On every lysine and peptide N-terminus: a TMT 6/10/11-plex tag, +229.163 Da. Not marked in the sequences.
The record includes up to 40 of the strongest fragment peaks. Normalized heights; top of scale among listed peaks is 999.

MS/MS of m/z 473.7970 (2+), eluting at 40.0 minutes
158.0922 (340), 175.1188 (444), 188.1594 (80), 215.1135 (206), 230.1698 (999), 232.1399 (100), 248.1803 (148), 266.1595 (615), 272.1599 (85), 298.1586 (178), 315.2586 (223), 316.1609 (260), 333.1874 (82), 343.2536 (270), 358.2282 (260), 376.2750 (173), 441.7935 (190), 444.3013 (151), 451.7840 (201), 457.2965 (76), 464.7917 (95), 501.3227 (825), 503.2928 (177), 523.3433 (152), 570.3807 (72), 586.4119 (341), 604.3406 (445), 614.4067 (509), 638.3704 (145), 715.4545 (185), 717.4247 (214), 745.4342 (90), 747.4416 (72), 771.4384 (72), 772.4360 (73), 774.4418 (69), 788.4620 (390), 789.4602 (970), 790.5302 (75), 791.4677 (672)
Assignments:
y_1 +R	175.1188
y_2 +G	232.1399
y_3 +T	333.1874
y_5 +GI	503.2928
y_6 +T	604.3406
b_1 +L	343.2536
b_2 +T	444.3013
b_3 +G	501.3227
b_4 +I	614.4067
b_5 +T	715.4545
y_1-NH3	158.0922
y_2-NH3	215.1135
y_3-NH3	316.1609
a_1	315.2586
a_4	586.4119
parent-H2O(2+)	464.7917
internal TGI	272.1599
whole tag	230.1698
Peptide: LTGITGR (99%)
Theoretical neutral mass: 945.5810 Da | Precursor mass error: -1.7 ppm | Share of listed intensity explained: 53% | Protein: Innexin inx2 (Inx2, Q9V427) | Precursor neutral mass: 945.579 Da | Order taken from the database: none

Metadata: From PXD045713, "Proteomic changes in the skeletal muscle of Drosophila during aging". The analysed material came from Drosophila melanogaster. Cleavage enzyme: trypsin. Which instrument and fragmentation? Orbitrap Fusion and HCD.